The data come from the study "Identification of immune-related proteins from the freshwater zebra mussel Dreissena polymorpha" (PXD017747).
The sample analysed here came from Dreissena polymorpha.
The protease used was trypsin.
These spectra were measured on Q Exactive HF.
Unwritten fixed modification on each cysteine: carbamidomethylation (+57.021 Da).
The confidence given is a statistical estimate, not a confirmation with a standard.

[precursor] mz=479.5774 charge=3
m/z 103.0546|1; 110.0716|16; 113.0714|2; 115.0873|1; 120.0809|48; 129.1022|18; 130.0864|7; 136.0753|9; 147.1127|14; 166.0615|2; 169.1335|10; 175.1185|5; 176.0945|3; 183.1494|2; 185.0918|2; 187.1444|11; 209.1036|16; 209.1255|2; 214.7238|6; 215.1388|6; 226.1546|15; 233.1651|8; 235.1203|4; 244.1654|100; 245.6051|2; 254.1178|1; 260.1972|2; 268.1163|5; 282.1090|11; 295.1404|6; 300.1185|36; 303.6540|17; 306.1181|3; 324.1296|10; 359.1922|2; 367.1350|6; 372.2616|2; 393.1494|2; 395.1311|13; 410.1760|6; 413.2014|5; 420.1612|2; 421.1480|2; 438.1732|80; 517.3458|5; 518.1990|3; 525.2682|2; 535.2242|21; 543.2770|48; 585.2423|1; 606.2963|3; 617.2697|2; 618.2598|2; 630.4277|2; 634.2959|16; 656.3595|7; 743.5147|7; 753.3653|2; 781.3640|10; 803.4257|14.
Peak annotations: y1+ +K 147.1127 | y2+ +P 244.1654 | y3+ +D 359.1922 | y5+ +PS 543.2770 | y6+ +L 656.3595 | y7+ +F 803.4257 | b2+ +AH 209.1036 | b3+ +D 324.1296 | b4+ +N 438.1732 | b5+ +P 535.2242 | b5++ 268.1163 | b6+ +V 634.2959 | b7+ +F 781.3640 | y1-H2O+ 129.1022 | y1-NH3+ 130.0864 | y2-H2O+ 226.1546 | y5-H2O+ 525.2682 | y11-NH3++ 606.2963 | b3-H2O+ 306.1181 | b4-H2O+ 420.1612 | b4-NH3+ 421.1480 | b5-NH3+ 518.1990 | b6-NH3+ 617.2697 | a4+ 410.1760 | a7+ 753.3653 | internal PS 185.0918 | internal PSD-H2O 282.1090 | internal PSD 300.1185 | internal HDN 367.1350 | internal LPSD 413.2014 | immonium H 110.0716 | immonium F 120.0809
Best candidate: AHDNPVFLPSDPK
How sure: almost certain
Competing matches: nothing close
Modifications: none | Chemical formula: C65H97N17O20 | Matched intensity: 80% | Order not shown by the fragments: A1-H2, P9-S10